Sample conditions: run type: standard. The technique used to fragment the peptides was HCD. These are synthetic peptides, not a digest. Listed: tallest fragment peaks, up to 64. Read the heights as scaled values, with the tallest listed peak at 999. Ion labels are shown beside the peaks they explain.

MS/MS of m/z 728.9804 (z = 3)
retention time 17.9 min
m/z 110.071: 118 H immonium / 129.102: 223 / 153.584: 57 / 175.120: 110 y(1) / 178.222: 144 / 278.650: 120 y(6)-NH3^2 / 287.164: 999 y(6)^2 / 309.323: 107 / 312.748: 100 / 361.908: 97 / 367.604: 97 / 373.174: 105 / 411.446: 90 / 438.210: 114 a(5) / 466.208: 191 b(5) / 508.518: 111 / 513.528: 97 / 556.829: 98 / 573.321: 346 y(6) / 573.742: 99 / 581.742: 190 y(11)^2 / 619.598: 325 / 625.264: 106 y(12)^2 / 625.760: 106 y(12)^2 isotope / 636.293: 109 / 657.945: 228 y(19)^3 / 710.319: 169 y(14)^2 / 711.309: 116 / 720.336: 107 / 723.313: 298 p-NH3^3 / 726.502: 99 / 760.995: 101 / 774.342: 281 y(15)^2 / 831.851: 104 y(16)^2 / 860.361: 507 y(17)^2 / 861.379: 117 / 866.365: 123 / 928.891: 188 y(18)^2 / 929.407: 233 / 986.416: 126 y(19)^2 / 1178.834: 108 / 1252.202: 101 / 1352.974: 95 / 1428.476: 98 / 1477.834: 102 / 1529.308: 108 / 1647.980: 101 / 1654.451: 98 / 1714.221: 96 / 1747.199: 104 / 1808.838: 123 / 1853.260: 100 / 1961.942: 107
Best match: GGVDHGDQGLSPC[Carbamidomethyl]C[Carbamidomethyl]GDGGARGR
ID confidence: 90%
Theoretical neutral mass: 2183.9185 Da; Intensity explained: 51%; Cleavages seen: 10 of 21